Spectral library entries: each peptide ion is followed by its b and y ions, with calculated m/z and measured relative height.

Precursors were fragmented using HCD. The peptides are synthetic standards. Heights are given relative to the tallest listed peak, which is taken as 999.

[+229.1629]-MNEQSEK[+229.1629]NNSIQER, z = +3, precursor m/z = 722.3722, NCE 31
175.119 383 y1
304.162 33 y2
361.211 133 b1
432.220 67 y3
475.254 50 b2
545.304 50 y4
604.296 216 b3
609.344 316 y8²⁺
632.336 50 y5
653.347 166 b7²⁺
673.865 50 y9²⁺
710.369 166 b8²⁺
732.355 100 b4
746.379 67 y6
767.390 183 b9²⁺
781.410 283 y11²⁺
810.906 350 b10²⁺
845.932 100 y12²⁺
860.422 83 y7
867.448 516 b11²⁺
902.953 400 y13²⁺
931.478 333 b12²⁺
948.429 133 b6
995.999 999 b13²⁺

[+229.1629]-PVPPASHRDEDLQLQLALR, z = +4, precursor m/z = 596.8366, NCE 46
175.119 410 y1
288.203 80 y2
327.223 40 b1
359.240 190 y3
426.291 999 b2
472.324 310 y4
477.579 70 b11³⁺
523.344 30 b3
593.830 20 b9²⁺
600.383 250 y5
658.351 50 b10²⁺
691.434 40 b5
713.467 220 y6
715.865 649 b11²⁺
772.407 40 b12²⁺
778.466 30 b6
836.436 60 b13²⁺
841.525 40 y7

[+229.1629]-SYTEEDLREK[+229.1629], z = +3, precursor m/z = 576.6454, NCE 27
376.276 10 y1
387.755 999 y4²⁺
445.269 40 y5²⁺
505.318 20 y2
509.790 60 y6²⁺
710.356 30 b4
839.398 20 b5
954.425 310 b6

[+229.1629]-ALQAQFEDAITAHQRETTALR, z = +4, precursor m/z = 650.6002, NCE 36
175.119 268 y1
288.203 49 y2
301.207 146 b1
414.291 366 b2
487.773 49 y8²⁺
542.350 999 b3
556.302 97 y9²⁺
561.336 49 y5
591.821 171 y10²⁺
613.387 560 b4
642.344 585 y11²⁺
690.378 97 y6
698.886 366 y12²⁺
734.405 609 y13²⁺
741.446 682 b5
791.918 779 y14²⁺
856.440 560 y15²⁺
888.514 97 b6
929.974 512 y16²⁺
994.003 49 y17²⁺
1017.557 24 b7
1029.522 24 y18²⁺
1132.584 24 b8
1203.621 24 b9

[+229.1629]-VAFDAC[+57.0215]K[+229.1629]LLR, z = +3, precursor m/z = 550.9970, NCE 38
175.119 350 y1
288.203 20 y2
329.239 140 b1
379.776 20 y4²⁺
400.276 120 b2
401.287 40 y3
459.791 10 y5²⁺
495.310 999 y6²⁺
547.344 70 b3
552.823 20 y7²⁺
625.852 320 b7²⁺
626.358 220 y8²⁺
661.876 240 y9²⁺
662.371 639 b4
682.394 230 b8²⁺
733.408 40 b5
738.936 160 b9²⁺
989.613 10 y6
1104.640 10 y7
1322.745 20 y9

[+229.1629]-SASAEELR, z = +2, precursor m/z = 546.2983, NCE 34
175.119 370 y1
288.203 999 y2
317.202 90 b1
388.239 60 b2
417.246 140 y3
475.271 70 b3
617.325 20 y5
675.351 280 b5
704.357 30 y6
775.394 60 y7
804.394 579 b6
917.478 90 b7

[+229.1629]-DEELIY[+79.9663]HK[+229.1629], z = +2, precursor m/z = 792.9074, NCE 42
345.197 589 b1
376.276 739 y1
435.228 20 y4²⁺
474.240 400 b2
513.335 519 y2
603.282 999 b3
716.366 929 b4
756.364 200 y3
829.450 539 b5
869.448 90 y4
982.532 70 y5
1072.480 150 b6
1111.575 20 y6
1209.539 40 b7
1240.618 20 y7

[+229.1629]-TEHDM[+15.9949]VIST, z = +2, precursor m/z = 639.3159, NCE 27
207.098 20 y2
320.182 10 y3
356.677 50 b4²⁺
430.195 460 b5²⁺
479.729 999 b6²⁺
536.271 440 b7²⁺
579.787 170 b8²⁺
597.319 30 b3
712.346 50 b4
859.382 40 b5
958.450 70 b6
1071.534 40 b7

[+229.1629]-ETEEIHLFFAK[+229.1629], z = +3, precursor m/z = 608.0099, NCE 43
224.160 20 y2²⁺
359.213 120 b1
376.276 350 y1
447.313 370 y2
460.260 80 b2
484.748 210 b6²⁺
541.290 20 b7²⁺
589.303 240 b3
594.381 290 y3
718.346 999 b4
741.450 300 y4
831.430 509 b5
854.534 100 y5
968.489 20 b6

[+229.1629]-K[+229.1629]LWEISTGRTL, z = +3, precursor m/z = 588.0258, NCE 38
132.102 104 y1
233.150 146 y2
294.218 375 b1²⁺
350.760 437 b2²⁺
443.799 395 b3²⁺
446.272 83 y4
508.321 999 b4²⁺
547.320 104 y5
564.863 333 b5²⁺
608.379 291 b6²⁺
634.352 375 y6
658.903 83 b7²⁺
687.413 146 b8²⁺
700.512 21 b2
747.436 458 y7
876.479 250 y8
1015.634 62 b4
1062.558 166 y9
1175.642 104 y10

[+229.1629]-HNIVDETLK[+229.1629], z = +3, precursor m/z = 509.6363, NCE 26
241.140 170 b2²⁺
245.184 50 y2²⁺
295.707 60 y3²⁺
297.682 999 b3²⁺
347.216 260 b4²⁺
360.229 10 y4²⁺
367.229 50 b1
376.276 849 y1
404.729 599 b5²⁺
467.276 20 y6²⁺
469.251 470 b6²⁺
481.272 200 b2
489.360 699 y2
519.775 330 b7²⁺
576.317 20 b8²⁺
590.407 410 y3
594.356 410 b3
693.424 210 b4
719.450 150 y4
808.451 100 b5
834.477 500 y5
933.545 100 y6
937.494 60 b6
1038.542 30 b7